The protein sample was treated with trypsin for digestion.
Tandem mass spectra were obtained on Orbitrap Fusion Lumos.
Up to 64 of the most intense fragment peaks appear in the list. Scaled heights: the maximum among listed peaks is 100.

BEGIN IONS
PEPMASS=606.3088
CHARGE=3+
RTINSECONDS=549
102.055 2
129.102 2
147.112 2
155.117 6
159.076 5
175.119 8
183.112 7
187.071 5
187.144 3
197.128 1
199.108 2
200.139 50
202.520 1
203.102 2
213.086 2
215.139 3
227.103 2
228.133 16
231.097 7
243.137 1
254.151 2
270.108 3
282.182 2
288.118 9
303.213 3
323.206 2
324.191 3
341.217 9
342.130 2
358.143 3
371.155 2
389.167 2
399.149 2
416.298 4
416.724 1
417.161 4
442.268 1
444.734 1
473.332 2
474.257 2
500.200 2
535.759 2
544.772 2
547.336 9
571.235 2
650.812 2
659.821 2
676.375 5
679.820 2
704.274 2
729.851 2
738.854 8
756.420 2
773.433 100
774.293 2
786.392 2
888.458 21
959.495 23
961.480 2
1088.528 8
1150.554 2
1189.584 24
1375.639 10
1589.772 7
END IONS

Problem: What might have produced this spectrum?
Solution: NLLTGETEADPEMIKR - 0.99

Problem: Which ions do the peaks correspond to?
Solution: 773.433 y6 | 200.139 a2 | 1189.584 y10 | 959.495 y8 | 888.458 y7 | 228.133 b2 | 1375.639 y12 | 547.336 y4 | 341.217 b3 | 288.118 TGE internal | 738.854 y13^2 | 1088.528 y9 | 175.119 y1 | 1589.772 y14 | 231.097 ET internal | 676.375 y5 | 187.071 GE internal | 159.076 TG internal | 417.161 GETE internal | 416.298 y3 | 215.139 LT internal | 303.213 y2 | 187.144 LT-CO internal | 270.108 TGE-H2O internal | 358.143 PEM internal | 324.191 b3-NH3 | 213.086 DP internal | 203.102 ET-CO internal | 102.055 immonium E | 389.167 TGET internal | 659.821 y11^2 | 535.759 y9-H2O^2 | 786.392 y14-H2O^2 | 679.820 y12-NH3^2 | 323.206 b3-H2O | 342.130 DPE internal | 544.772 y9^2 | 729.851 y13-H2O^2 | 227.103 PE internal | 650.812 y11-H2O^2 | 199.108 PE-CO internal | 444.734 y7^2 | 442.268 b4 | 197.128 LT-H2O internal

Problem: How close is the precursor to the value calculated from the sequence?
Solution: The theoretical value, m/z 606.3085, yields a relative error of +0.5 ppm.

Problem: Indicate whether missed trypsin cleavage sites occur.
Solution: Cleavage did not occur after K15; the total is 1.

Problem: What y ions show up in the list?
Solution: y1, y2, y3, y4, y5, y6, y7, y8, y9, y10, y11, y12, y13 and y14.

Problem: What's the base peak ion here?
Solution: The peak at m/z 773.433 is the ion y6, which here means the last 6 residues (PEMIKR), charge 1+.